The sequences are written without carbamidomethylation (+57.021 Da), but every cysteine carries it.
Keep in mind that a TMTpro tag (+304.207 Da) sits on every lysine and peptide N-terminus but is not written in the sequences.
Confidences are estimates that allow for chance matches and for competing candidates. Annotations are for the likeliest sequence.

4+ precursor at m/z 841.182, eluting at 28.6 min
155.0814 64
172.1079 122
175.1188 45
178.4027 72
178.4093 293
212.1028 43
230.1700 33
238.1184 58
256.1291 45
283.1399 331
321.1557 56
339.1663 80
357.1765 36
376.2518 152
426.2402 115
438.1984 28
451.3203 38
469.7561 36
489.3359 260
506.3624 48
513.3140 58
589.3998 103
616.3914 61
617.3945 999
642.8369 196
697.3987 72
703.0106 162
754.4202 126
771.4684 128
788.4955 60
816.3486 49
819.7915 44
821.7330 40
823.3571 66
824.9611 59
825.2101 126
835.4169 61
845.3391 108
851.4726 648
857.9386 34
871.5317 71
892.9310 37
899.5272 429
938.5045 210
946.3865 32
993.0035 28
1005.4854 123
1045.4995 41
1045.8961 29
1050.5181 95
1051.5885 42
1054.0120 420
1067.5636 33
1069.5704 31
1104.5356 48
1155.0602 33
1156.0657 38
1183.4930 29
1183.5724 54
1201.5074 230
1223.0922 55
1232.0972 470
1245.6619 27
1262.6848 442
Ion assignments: y1 = 175.1188, y5 = 513.3140, y7 = 697.3987, y8 = 754.4202, y9 = 851.4726, y9²⁺ = 426.2402, y10 = 938.5045, y10²⁺ = 469.7561, y11 = 1051.5885, y13 = 1262.6848, y18²⁺ = 892.9310, y20²⁺ = 1005.4854, y21²⁺ = 1054.0120, y22²⁺ = 1104.5356, y23²⁺ = 1155.0602, y24²⁺ = 1183.5724, y25²⁺ = 1232.0972, b1 = 376.2518, b2 = 489.3359, b3 = 617.3945, b5 = 771.4684, b6 = 899.5272, y13-NH3 = 1245.6619, y21-NH3²⁺ = 1045.4995, y25-H2O²⁺ = 1223.0922, a3 = 589.3998, a6 = 871.5317, int. PG = 155.0814, int. PN = 212.1028, int. PGT-H2O = 238.1184, int. PGT = 256.1291, int. QPG = 283.1399, int. SPGP = 339.1663, int. PGTT = 357.1765
Matches:
1. ALQPGQPGTTPPQDAAQDPNLSPGPSPAVAR, carrying a sodium ion in place of a proton (+21.982 Da) at an undetermined site, 0.90
Taxon: Homo sapiens

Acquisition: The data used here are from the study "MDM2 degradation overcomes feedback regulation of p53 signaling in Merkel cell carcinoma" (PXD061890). In terms of species, the sample is from Homo sapiens. Enzyme used for proteolysis: trypsin. For these measurements the instrument was Orbitrap Fusion Lumos and fragmentation was done by HCD.